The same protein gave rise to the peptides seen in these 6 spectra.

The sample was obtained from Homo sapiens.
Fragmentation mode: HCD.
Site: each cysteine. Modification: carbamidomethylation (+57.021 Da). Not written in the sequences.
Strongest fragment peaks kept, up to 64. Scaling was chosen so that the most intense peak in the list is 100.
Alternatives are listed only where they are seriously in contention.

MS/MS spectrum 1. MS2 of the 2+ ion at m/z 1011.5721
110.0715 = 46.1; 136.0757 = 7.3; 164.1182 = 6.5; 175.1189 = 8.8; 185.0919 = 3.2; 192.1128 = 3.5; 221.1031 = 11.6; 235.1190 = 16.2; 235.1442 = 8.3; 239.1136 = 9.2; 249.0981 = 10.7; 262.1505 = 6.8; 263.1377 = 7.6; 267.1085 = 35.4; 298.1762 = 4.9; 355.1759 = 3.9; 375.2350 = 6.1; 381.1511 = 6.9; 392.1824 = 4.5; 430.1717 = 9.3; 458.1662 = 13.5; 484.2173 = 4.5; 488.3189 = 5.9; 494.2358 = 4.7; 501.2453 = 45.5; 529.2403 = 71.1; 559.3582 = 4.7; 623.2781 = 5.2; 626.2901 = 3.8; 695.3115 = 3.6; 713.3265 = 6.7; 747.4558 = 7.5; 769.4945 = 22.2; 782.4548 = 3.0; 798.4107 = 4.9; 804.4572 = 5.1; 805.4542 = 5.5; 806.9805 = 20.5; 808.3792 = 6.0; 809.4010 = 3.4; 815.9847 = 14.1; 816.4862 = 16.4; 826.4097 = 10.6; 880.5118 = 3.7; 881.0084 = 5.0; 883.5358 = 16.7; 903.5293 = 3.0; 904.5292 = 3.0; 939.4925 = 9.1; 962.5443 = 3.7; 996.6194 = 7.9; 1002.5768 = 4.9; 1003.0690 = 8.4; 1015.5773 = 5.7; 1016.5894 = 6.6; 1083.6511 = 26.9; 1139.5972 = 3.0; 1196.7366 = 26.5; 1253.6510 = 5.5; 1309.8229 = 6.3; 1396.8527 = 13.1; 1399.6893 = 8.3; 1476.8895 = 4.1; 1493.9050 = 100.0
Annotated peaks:
* 175.1189 = y1 +R
* 262.1505 = y2 +S
* 375.2350 = y3 +I
* 488.3189 = y4 +L
* 559.3582 = y5 +A
* 769.4945 = y7 +PL
* 883.5358 = y8 +N
* 996.6194 = y9 +L
* 1083.6511 = y10 +S
* 1196.7366 = y11 +L
* 1309.8229 = y12 +I
* 1396.8527 = y13 +S
* 1493.9050 = y14 +P
* 747.4558 = y14^2
* 815.9847 = y15^2 +H
* 880.5118 = y16^2 +E
* 263.1377 = b2 +VY
* 392.1824 = b3 +E
* 529.2403 = b4 +H
* 626.2901 = b5 +P
* 713.3265 = b6 +S
* 826.4097 = b7 +I
* 939.4925 = b8 +L
* 1253.6510 = b11 +SLN
* 881.0084 = b16^2
* 1476.8895 = y14-NH3
* 806.9805 = y15-H2O^2
* 695.3115 = b6-H2O
* 235.1442 = a2
* 501.2453 = a4
* 798.4107 = a7
* 1002.5768 = p-H2O^2
* 185.0919 = internal PS
* 235.1190 = internal HP
* 239.1136 = internal EH-CO
* 249.0981 = internal EH-H2O
* 267.1085 = internal EH
* 298.1762 = internal PSI
* 430.1717 = internal YEH
* 110.0715 = imm. H
* 136.0757 = imm. Y
* 816.4862 = y15^2 iso1
What it could be: {"VYEHPSILSLNPLALISR": 0.99}

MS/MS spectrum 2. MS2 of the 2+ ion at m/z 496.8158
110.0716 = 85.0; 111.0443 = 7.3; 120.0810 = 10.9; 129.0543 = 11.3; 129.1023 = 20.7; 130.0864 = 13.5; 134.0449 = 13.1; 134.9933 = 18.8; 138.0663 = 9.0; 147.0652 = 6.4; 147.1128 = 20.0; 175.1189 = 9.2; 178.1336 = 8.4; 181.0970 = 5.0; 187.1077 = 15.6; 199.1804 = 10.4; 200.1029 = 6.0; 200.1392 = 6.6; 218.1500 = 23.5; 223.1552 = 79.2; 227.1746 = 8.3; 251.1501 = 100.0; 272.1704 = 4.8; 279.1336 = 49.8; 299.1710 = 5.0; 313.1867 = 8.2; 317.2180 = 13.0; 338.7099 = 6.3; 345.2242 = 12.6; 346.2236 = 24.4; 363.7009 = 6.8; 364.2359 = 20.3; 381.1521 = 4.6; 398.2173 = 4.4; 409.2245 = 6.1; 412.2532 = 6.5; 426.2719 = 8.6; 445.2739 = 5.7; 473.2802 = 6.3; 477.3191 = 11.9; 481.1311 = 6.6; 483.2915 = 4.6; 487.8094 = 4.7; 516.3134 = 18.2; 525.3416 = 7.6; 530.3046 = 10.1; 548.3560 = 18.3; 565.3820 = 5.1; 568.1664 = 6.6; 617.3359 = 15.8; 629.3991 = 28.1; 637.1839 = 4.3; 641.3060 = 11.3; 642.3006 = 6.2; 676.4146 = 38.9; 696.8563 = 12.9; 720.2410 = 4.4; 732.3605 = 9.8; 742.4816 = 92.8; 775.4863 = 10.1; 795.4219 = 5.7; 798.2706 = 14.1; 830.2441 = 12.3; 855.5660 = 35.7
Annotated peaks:
* 147.1128 = y1 +K
* 218.1500 = y2 +A
* 317.2180 = y3 +V
* 445.2739 = y4 +Q
* 516.3134 = y5 +A
* 629.3991 = y6 +I
* 742.4816 = y7 +I
* 855.5660 = y8 +L
* 251.1501 = b2 +HL
* 364.2359 = b3 +I
* 477.3191 = b4 +I
* 548.3560 = b5 +A
* 676.4146 = b6 +Q
* 338.7099 = b6^2
* 775.4863 = b7 +V
* 129.1023 = y1-H2O
* 130.0864 = y1-NH3
* 200.1392 = y2-H2O
* 346.2236 = b3-H2O
* 223.1552 = a2
* 487.8094 = p-H2O^2
* 199.1804 = internal LI-CO
* 200.1029 = internal AQ
* 227.1746 = internal LI
* 299.1710 = internal AQV
* 313.1867 = internal IAQ
* 412.2532 = internal IAQV
* 426.2719 = internal IIAQ
* 110.0716 = imm. H
What it could be: {"HLIIAQVAK": 0.99}

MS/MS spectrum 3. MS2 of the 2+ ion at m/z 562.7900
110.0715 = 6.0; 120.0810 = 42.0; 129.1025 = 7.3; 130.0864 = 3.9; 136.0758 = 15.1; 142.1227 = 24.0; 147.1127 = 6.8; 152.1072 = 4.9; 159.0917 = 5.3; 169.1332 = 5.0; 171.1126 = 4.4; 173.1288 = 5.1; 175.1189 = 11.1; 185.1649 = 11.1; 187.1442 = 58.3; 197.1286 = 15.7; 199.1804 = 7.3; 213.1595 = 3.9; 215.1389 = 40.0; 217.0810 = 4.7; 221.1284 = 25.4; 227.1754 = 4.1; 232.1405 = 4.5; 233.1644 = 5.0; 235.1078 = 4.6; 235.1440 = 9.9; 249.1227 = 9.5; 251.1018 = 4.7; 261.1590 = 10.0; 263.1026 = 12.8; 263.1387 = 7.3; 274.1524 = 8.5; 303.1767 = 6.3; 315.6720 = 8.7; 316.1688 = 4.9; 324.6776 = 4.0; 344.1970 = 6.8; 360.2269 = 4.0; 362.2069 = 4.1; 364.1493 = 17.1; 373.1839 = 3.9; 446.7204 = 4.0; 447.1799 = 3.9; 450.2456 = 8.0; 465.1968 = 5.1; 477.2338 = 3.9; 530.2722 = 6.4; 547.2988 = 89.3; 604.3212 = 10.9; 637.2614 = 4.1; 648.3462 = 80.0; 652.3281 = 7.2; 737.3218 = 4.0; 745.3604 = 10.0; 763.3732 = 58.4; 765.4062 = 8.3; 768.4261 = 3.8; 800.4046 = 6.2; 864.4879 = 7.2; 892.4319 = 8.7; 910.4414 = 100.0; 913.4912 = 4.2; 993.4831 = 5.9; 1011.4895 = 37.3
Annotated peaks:
* 175.1189 = y1 +R
* 232.1405 = y2 +G
* 303.1767 = y3 +A
* 450.2456 = y4 +F
* 547.2988 = y5 +P
* 274.1524 = y5^2
* 648.3462 = y6 +T
* 324.6776 = y6^2
* 763.3732 = y7 +D
* 910.4414 = y8 +F
* 1011.4895 = y9 +T
* 215.1389 = b2 +IT
* 362.2069 = b3 +F
* 477.2338 = b4 +D
* 530.2722 = y5-NH3
* 315.6720 = y6-H2O^2
* 745.3604 = y7-H2O
* 373.1839 = y7-H2O^2
* 892.4319 = y8-H2O
* 446.7204 = y8-H2O^2
* 993.4831 = y9-H2O
* 197.1286 = b2-H2O
* 344.1970 = b3-H2O
* 187.1442 = a2
* 217.0810 = internal DT
* 221.1284 = internal TF-CO
* 235.1078 = internal FD-CO
* 249.1227 = internal TF
* 263.1026 = internal FD
* 364.1493 = internal TFD
* 465.1968 = internal TFDT
* 120.0810 = imm. F
What it could be: {"ITFDTPFAGR": 0.99}

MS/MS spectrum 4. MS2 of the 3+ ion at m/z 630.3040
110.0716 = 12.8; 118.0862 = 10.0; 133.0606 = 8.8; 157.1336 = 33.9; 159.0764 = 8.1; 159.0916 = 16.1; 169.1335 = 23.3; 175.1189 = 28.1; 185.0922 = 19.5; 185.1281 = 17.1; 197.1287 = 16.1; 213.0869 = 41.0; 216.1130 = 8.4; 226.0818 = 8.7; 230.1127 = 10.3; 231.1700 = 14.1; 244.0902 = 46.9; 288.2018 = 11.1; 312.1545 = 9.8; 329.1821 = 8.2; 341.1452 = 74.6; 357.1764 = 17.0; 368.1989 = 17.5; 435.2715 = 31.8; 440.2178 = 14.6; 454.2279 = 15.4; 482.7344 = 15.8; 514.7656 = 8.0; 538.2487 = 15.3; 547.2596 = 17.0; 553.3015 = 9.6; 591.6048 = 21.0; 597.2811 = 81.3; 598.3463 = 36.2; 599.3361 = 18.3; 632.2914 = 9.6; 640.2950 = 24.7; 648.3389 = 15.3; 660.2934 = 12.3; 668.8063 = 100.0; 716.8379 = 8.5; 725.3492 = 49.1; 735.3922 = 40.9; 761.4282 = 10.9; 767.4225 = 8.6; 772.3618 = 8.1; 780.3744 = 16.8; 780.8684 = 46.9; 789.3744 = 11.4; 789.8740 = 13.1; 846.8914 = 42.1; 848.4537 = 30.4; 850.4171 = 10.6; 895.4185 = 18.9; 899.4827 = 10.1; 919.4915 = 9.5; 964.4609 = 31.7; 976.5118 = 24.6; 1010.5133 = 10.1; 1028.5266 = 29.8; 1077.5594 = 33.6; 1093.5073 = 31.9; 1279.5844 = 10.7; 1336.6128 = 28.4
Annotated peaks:
* 175.1189 = y1 +R
* 288.2018 = y2 +L
* 435.2715 = y3 +F
* 735.3922 = y5 +HY
* 368.1989 = y5^2
* 850.4171 = y6 +D
* 964.4609 = y7 +N
* 482.7344 = y7^2
* 1093.5073 = y8 +E
* 547.2596 = y8^2
* 1279.5844 = y9 +W
* 640.2950 = y9^2
* 1336.6128 = y10 +G
* 668.8063 = y10^2
* 725.3492 = y11^2 +L
* 789.3744 = y12^2 +Q
* 846.8914 = y13^2 +D
* 895.4185 = y14^2 +P
* 597.2811 = y14^3
* 197.1287 = b2 +VP
* 312.1545 = b3 +D
* 440.2178 = b4 +Q
* 553.3015 = b5 +L
* 538.2487 = y8-H2O^2
* 660.2934 = y10-NH3^2
* 716.8379 = y11-NH3^2
* 780.3744 = y12-H2O^2
* 780.8684 = y12-NH3^2
* 169.1335 = a2
* 185.0922 = internal PD-CO
* 213.0869 = internal PD
* 244.0902 = internal DQ
* 341.1452 = internal PDQ
* 357.1764 = internal DQL
* 454.2279 = internal PDQL
* 110.0716 = imm. H
* 159.0916 = imm. W
* 789.8740 = y12^2 iso1
What it could be: {"VPDQLGWENDHYFLR": 0.99}

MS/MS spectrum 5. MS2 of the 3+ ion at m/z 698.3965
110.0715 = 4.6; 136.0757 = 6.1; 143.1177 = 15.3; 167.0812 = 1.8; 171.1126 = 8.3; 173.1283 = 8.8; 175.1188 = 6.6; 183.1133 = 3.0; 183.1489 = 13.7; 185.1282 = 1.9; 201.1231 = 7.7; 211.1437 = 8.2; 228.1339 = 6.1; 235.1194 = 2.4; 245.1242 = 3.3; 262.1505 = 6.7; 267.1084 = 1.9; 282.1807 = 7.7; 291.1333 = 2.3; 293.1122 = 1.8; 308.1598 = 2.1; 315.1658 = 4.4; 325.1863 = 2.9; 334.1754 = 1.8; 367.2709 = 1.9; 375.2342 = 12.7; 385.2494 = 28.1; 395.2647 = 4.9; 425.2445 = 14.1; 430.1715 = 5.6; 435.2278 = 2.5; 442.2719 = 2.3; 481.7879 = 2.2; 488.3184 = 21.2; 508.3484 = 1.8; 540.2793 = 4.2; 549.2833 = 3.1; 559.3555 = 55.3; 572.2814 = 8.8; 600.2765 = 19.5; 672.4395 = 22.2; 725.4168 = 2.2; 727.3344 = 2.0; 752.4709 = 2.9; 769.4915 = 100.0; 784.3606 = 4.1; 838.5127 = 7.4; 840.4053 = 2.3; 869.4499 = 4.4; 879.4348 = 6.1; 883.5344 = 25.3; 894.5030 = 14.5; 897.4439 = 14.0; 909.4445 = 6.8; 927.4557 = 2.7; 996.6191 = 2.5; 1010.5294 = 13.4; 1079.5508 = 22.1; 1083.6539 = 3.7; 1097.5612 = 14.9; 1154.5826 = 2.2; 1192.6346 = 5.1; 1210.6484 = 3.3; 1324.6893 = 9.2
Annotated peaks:
* 175.1188 = y1 +R
* 262.1505 = y2 +S
* 375.2342 = y3 +I
* 488.3184 = y4 +L
* 559.3555 = y5 +A
* 672.4395 = y6 +L
* 769.4915 = y7 +P
* 385.2494 = y7^2
* 883.5344 = y8 +N
* 442.2719 = y8^2
* 996.6191 = y9 +L
* 1083.6539 = y10 +S
* 171.1126 = b2 +AV
* 334.1754 = b3 +Y
* 600.2765 = b5 +EH
* 784.3606 = b7 +PS
* 897.4439 = b8 +I
* 1010.5294 = b9 +L
* 1097.5612 = b10 +S
* 549.2833 = b10^2
* 1210.6484 = b11 +L
* 1324.6893 = b12 +N
* 245.1242 = y2-NH3
* 752.4709 = y7-NH3
* 879.4348 = b8-H2O
* 1079.5508 = b10-H2O
* 540.2793 = b10-H2O^2
* 1192.6346 = b11-H2O
* 143.1177 = a2
* 572.2814 = a5
* 869.4499 = a8
* 173.1283 = internal SI-CO
* 183.1133 = internal SI-H2O
* 183.1489 = internal PL-CO
* 185.1282 = internal LA
* 201.1231 = internal SI
* 211.1437 = internal PL
* 228.1339 = internal LN
* 235.1194 = internal HP
* 267.1084 = internal EH
* 282.1807 = internal PLA
* 293.1122 = internal YE
* 315.1658 = internal SLN
* 325.1863 = internal LNP
* 395.2647 = internal PLAL
* 430.1715 = internal YEH
* 508.3484 = internal PLALI
* 110.0715 = imm. H
* 136.0757 = imm. Y
What it could be: {"AVYEHPSILSLNPLALISR": 0.99}

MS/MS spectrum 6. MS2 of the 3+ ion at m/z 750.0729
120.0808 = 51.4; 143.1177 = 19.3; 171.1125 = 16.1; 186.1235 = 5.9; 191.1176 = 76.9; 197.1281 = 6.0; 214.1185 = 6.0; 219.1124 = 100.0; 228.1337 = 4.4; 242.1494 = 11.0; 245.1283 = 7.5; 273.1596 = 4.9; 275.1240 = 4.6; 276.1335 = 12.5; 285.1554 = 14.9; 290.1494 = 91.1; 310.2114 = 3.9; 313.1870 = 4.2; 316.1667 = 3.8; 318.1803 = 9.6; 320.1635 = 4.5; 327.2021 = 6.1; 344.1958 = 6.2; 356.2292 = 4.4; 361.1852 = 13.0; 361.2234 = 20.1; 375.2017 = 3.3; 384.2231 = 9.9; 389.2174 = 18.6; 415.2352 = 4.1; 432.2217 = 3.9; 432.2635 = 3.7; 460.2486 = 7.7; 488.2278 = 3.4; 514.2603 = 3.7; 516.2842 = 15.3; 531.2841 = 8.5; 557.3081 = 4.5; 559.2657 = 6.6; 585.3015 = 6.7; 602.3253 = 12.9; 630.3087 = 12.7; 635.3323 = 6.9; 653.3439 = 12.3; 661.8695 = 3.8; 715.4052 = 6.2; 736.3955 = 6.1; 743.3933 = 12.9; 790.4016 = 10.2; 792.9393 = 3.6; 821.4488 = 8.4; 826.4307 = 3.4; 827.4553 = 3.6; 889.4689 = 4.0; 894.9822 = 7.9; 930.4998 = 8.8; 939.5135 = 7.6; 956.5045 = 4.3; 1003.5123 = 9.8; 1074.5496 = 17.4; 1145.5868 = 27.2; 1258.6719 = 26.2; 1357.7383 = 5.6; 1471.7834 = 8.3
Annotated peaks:
* 320.1635 = y3 +LGM
* 516.2842 = y5 +PV
* 653.3439 = y6 +H
* 790.4016 = y7 +H
* 889.4689 = y8 +V
* 1003.5123 = y9 +N
* 1074.5496 = y10 +A
* 1145.5868 = y11 +A
* 1258.6719 = y12 +L
* 1357.7383 = y13 +V
* 1471.7834 = y14 +N
* 736.3955 = y14^2
* 792.9393 = y15^2 +I
* 821.4488 = y16^2 +G
* 894.9822 = y17^2 +F
* 930.4998 = y18^2 +A
* 219.1124 = b2 +AF
* 290.1494 = b3 +A
* 389.2174 = b4 +V
* 191.1176 = a2
* 361.2234 = a4
* 143.1177 = internal AV-CO
* 171.1125 = internal AV
* 186.1235 = internal NV-CO
* 197.1281 = internal PV
* 214.1185 = internal NV
* 228.1337 = internal IN
* 242.1494 = internal AVA
* 275.1240 = internal HH
* 276.1335 = internal AFG
* 285.1554 = internal GIN
* 310.2114 = internal PVL
* 318.1803 = internal FAV
* 327.2021 = internal INV
* 375.2017 = internal VAFG
* 384.2231 = internal GINV
* 432.2217 = internal FGIN
* 120.0808 = imm. F
What it could be: {"AFAVAFGINVLAANVHHPVLGM": 0.99}

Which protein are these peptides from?
Biotinidase (BTD, P43251).

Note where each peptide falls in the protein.
AVYEHPSILSLNPLALISR (61-79), VYEHPSILSLNPLALISR (62-79), ITFDTPFAGR (230-239), AFAVAFGINVLAANVHHPVLGM (287-308), HLIIAQVAK (331-339), VPDQLGWENDHYFLR (508-522).

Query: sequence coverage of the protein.
75/543 residues (14%).